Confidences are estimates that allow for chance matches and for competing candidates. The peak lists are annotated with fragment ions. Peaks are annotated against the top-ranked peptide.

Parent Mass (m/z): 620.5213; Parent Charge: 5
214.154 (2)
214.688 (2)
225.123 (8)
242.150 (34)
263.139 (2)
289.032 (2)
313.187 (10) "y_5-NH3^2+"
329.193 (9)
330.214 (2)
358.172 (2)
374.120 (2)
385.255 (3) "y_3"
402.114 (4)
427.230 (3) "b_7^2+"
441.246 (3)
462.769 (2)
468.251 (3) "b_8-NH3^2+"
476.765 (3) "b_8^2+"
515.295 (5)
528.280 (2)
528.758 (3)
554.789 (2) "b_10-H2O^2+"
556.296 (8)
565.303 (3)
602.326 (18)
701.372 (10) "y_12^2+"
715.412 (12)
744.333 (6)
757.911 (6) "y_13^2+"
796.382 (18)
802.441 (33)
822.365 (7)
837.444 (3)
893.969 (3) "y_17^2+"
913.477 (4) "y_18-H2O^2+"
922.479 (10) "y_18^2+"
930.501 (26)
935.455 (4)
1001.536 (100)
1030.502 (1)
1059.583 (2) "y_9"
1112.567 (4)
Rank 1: RKPDLENVSSEGGGGTLDNLDKSSEKPLR - probable
Calculated mass: 3097.5640 Da | Error: +2.0 ppm | Cleavages seen: 8 of 28 | Neutral mass: 3097.570 Da | Residues the ladder does not order: R1-N7, S9-E11, G13-T16, D18-L20, D21-K26, P27-R29

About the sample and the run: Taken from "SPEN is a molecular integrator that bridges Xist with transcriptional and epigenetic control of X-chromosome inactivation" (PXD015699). The biological material was derived from Mus musculus. Recorded for this sample: material: nuclear extract; extract: GFP-trap immunoprecipitate. Digested with trypsin. These are HCD spectra acquired on Q Exactive HF-X.